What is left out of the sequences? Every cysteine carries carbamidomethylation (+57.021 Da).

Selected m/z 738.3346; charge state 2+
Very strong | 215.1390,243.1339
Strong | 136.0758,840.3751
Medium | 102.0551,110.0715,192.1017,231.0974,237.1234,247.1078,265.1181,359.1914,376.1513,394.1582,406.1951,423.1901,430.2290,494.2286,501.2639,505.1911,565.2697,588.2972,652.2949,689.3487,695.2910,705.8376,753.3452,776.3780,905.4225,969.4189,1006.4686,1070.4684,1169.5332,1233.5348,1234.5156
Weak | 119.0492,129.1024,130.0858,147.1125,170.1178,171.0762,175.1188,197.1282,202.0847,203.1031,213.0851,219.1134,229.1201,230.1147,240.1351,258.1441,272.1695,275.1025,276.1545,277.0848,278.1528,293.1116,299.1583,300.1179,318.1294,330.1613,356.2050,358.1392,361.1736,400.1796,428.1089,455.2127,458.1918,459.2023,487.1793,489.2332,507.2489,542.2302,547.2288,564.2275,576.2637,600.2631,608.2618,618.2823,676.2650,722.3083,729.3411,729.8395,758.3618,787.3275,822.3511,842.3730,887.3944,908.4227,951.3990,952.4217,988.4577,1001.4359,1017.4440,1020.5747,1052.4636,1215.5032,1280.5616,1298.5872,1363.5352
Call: IEYTESTSAAM[Oxidation]EK, 99%
Modified residues: oxidation on M11
Molecular formula: C61H98N14O26S
Monoisotopic mass: 1474.6497 Da
Explained intensity: 81%
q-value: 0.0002
Neutral mass: 1474.655 Da
Peak annotations: 102.0551 is E immonium; 129.1024 is y1-H2O+; 130.0858 is y1-NH3+; 136.0758 is Y immonium; 147.1125 is y1+; 203.1031 is internal-TE-CO; 213.0851 is internal-TE-H2O; 215.1390 is a2+; 230.1147 is internal-SAA; 231.0974 is internal-TE; 237.1234 is internal-YT-CO; 243.1339 is b2+; 247.1078 is internal-YT-H2O; 258.1441 is y2-H2O+; 265.1181 is internal-YT; 275.1025 is internal-EY-H2O; 276.1545 is y2+; 277.0848 is internal-M[Oxidation]E; 293.1116 is internal-EY; 300.1179 is internal-TES-H2O; 318.1294 is internal-TES; 359.1914 is y3-CH4SO+; 376.1513 is internal-EYT-H2O; 394.1582 is internal-EYT; 406.1951 is b3+; 423.1901 is y3+; 430.2290 is y4-CH4SO+; 489.2332 is b4-H2O+; 494.2286 is y4+; 501.2639 is y5-CH4SO+; 507.2489 is b4+; 565.2697 is y5+; 588.2972 is y6-CH4SO+; 608.2618 is y11-H2O++; 618.2823 is b5-H2O+; 652.2949 is y6+; 689.3487 is y7-CH4SO+; 753.3452 is y7+; 776.3780 is y8-CH4SO+; 840.3751 is y8+; 905.4225 is y9-CH4SO+; 951.3990 is y9-H2O+; 969.4189 is y9+; 1006.4686 is y10-CH4SO+; 1052.4636 is y10-H2O+; 1070.4684 is y10+; 1169.5332 is y11-CH4SO+; 1233.5348 is y11+

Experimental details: The proteins had been digested by trypsin. Mass spectrometer Q Exactive HF, fragmentation HCD.